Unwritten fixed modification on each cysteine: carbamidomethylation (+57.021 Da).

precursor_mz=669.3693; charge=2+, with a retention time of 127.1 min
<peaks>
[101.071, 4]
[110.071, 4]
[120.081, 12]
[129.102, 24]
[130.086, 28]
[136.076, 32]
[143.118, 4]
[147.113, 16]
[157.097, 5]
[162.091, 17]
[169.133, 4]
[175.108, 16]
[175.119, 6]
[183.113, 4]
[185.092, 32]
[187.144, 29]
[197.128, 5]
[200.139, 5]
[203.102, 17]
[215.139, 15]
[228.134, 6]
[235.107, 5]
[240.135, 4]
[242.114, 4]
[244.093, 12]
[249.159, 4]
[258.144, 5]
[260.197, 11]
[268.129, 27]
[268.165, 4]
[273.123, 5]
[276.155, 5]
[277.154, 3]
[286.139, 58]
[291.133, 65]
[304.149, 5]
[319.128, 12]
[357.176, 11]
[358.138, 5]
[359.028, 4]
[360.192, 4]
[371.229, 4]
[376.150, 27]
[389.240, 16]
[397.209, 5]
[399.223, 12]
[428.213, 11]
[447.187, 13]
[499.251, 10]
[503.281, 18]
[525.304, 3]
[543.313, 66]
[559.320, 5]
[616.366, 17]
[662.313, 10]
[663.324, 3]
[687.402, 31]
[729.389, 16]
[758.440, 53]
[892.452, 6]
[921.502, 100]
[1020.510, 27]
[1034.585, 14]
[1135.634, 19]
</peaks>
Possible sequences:
- TTTLYAALNEIK 99%
Monoisotopic mass: 1336.7238 Da | Precursor error: +0.2 ppm | Matched intensity: 62% | Protein: Type II secretion system protein E (NAMH_1370, B9L5X5) | Protein positions: 322-333 | Measured neutral mass: 1336.724 Da | Residues whose order the peaks leave open: none
Matched peaks:
921.502,y8
286.139,b3-18
758.440,y7
185.092,b2-18
136.076,imm. Y
687.402,y6
187.144,int. TL-28
130.086,y1-17
129.102,y1-18
1135.634,y10
503.281,y4
203.102,b2
616.366,y5
175.108,a2
147.113,y1
389.240,y3
215.139,int. TL
1034.585,y9
399.223,b4-18
244.093,int. NE
428.213,int. ALNE
260.197,y2
357.176,int. LNE
228.134,int. LN
559.320,y10-18^2+
304.149,b3
197.128,int. TL-18
200.139,int. LN-28
276.155,a3
235.107,int. YA
371.229,y3-18
249.159,int. LY-28
277.154,int. LY

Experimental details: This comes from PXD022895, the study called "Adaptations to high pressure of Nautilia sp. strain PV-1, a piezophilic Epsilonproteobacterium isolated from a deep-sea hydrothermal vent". Sample species: Nautilia sp. PV-1. Recorded for this sample: strain: PV-1; material: cells; genome: NZ_CP026530. The digesting enzyme was trypsin. Which instrument? Q Exactive HF.